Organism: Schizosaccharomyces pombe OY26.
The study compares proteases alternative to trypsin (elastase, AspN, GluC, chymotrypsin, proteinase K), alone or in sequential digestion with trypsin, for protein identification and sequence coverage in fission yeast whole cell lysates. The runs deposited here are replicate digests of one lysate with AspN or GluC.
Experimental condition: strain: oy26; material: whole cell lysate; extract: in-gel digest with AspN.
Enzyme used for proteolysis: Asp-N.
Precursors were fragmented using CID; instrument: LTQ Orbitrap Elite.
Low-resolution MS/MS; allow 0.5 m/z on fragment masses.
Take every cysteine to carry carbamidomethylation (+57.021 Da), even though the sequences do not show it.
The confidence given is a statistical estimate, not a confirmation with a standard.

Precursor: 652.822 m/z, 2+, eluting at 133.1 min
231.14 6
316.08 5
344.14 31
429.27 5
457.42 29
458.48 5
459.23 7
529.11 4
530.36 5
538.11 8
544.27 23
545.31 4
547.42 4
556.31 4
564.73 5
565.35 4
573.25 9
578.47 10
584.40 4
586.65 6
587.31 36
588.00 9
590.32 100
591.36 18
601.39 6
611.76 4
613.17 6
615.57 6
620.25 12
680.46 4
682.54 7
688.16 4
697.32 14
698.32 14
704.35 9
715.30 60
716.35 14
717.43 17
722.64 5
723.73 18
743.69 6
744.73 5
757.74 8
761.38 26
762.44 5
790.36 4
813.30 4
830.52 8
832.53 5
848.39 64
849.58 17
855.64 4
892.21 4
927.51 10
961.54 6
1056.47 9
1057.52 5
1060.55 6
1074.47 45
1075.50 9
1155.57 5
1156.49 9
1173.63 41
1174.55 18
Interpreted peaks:
316.08  a3
344.14  b3
429.27  a4
457.42  b4
458.48  b4 isotope
544.27  b5
545.31  b5 isotope
573.25  a6 or y5-NH3
590.32  y5
591.36  y5 isotope
601.39  b6
697.32  b7-H2O
704.35  y6
715.30  b7
716.35  b7 isotope
761.38  y7
762.44  y7 isotope
848.39  y8
849.58  y8 isotope
927.51  b9
961.54  y9
1056.47  b10-H2O
1074.47  b10 or y10
1155.57  b11-H2O
1156.49  b11-NH3
1173.63  b11
1174.55  b11 isotope
Top candidate: DDLLSGNPDFVI
Probability: 0.85
Close rivals: DLDLSGNPDFVI 0.10
The order of two neighbouring residues is in doubt.
Molecular formula: C58H89N13O21
Theoretical neutral mass: 1303.6296 Da
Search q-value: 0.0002
From protein: tRNA threonylcarbamoyladenosine dehydratase (tcd1, O13861)
Residues: 194-205
Neutral mass: 1303.629 Da